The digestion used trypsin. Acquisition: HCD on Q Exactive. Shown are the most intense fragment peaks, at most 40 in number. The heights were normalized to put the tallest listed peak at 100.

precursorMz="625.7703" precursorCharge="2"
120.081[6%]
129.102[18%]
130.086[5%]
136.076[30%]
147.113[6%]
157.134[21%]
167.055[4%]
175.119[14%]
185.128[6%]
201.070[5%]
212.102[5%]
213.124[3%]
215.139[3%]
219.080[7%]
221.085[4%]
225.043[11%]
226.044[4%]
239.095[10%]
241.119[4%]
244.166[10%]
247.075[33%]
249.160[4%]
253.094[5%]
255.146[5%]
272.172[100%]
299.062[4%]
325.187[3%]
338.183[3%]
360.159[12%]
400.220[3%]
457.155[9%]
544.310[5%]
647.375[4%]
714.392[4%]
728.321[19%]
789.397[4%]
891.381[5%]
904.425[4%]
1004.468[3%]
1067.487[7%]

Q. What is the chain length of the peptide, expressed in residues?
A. 10 residues in total.

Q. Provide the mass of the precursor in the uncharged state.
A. M = (m/z − 1.00728) × 2 = 1249.526 Da.

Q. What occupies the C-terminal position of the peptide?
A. Arginine (R)

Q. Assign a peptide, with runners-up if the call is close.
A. MDIYPEDDPR
Certainty: high, 99%

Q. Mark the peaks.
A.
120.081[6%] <?>
129.102[18%] <?>
130.086[5%] <?>
136.076[30%] <immonium Y>
147.113[6%] <?>
157.134[21%] <?>
167.055[4%] <?>
175.119[14%] <y1>
185.128[6%] <?>
201.070[5%] <?>
212.102[5%] <?>
213.124[3%] <?>
215.139[3%] <?>
219.080[7%] <a2>
221.085[4%] <?>
225.043[11%] <?>
226.044[4%] <?>
239.095[10%] <?>
241.119[4%] <?>
244.166[10%] <?>
247.075[33%] <b2>
249.160[4%] <?>
253.094[5%] <?>
255.146[5%] <y2-NH3>
272.172[100%] <y2>
299.062[4%] <?>
325.187[3%] <?>
338.183[3%] <?>
360.159[12%] <b3>
400.220[3%] <?>
457.155[9%] <internal PEDD>
544.310[5%] <?>
647.375[4%] <?>
714.392[4%] <?>
728.321[19%] <y6>
789.397[4%] <?>
891.381[5%] <y7>
904.425[4%] <?>
1004.468[3%] <y8>
1067.487[7%] <?>